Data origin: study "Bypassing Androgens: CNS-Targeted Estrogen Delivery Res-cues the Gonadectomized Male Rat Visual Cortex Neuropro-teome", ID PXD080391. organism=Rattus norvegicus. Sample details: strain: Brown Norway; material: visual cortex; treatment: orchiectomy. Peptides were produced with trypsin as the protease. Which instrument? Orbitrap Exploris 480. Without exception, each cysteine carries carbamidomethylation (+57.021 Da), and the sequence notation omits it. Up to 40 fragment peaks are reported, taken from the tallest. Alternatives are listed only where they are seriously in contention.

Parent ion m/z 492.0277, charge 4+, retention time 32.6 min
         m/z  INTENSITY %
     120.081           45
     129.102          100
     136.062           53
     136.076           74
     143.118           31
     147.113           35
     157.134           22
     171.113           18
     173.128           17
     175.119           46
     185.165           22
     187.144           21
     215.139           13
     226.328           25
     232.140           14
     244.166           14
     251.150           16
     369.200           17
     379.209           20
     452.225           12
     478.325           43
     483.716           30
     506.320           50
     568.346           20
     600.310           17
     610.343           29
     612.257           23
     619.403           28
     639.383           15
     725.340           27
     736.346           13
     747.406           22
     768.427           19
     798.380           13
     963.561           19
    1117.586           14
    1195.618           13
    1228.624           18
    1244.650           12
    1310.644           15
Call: HRLVLTQEQLHQLHGR, confident
Mods: none
Calculated mass: 1964.0817 Da
Share of listed intensity explained: 28%
Cleavages seen: 8 of 15
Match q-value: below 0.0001
Observed mass: 1964.082 Da
Residues whose order the peaks leave open: H1-V4, T6-Q7, E8-L10, Q12-L13
Peaks accounted for: 175.119 [y1] | 232.140 [y2] | 369.200 [y3] | 610.343 [y5] | 747.406 [y6] | 1117.586 [y9] | 506.320 [b4] | 619.403 [b5] | 1228.624 [y10-NH3] | 478.325 [a4] | 379.209 [int. QLH]